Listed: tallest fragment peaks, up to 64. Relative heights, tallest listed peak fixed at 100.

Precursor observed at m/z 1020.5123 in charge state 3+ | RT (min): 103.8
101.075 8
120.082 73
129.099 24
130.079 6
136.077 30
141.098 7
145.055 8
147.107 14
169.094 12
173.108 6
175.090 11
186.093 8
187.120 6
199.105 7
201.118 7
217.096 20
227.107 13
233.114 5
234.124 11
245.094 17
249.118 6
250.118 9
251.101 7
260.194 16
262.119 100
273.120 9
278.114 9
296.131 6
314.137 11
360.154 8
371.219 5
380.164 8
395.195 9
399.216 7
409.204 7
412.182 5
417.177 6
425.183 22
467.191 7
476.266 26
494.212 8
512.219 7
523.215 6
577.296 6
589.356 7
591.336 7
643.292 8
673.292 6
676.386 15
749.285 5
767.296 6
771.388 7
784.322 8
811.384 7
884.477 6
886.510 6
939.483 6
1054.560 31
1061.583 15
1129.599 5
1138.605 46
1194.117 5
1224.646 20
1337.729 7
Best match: FNYSSGQPAPESITDKIYGNTLSISEIK - probable, 90%
Modifications: none; Elemental formula: C136H211N33O47; Calculated mass: 3058.5135 Da; Precursor error: +0.5 ppm; Share of listed intensity explained: 65%; Bonds covered: 12 of 27; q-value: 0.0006; Observed mass: 3058.515 Da; Order not shown by the fragments: F1-N2, S5-Q7, P8-A9, P10-K16, G19-L22, S25-E26, I27-K28
Explained peaks: 120.082 (imm(F)); 136.077 (imm(Y)); 234.124 (a2); 245.094 (b2-NH3); 250.118 (int(NY-CO)); 251.101 (int(YS)); 260.194 (y2); 262.119 (b2); 273.120 (int(SGQ)); 278.114 (int(NY)); 314.137 (int(PES)); 360.154 (int(SSGQ)); 395.195 (int(PAPE)); 425.183 (b3); 476.266 (y4); 512.219 (b4); 589.356 (y5); 643.292 (int(PESITD)); 676.386 (y6); 767.296 (b7-NH3); 784.322 (b7); 1054.560 (y19++); 1061.583 (y10); 1129.599 (y21-H2O++); 1138.605 (y21++); 1194.117 (y22-NH3++); 1224.646 (y11); 1337.729 (y12)

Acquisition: Sample origin: Solanum tuberosum. Digested with trypsin. Instrument of acquisition: Q Exactive.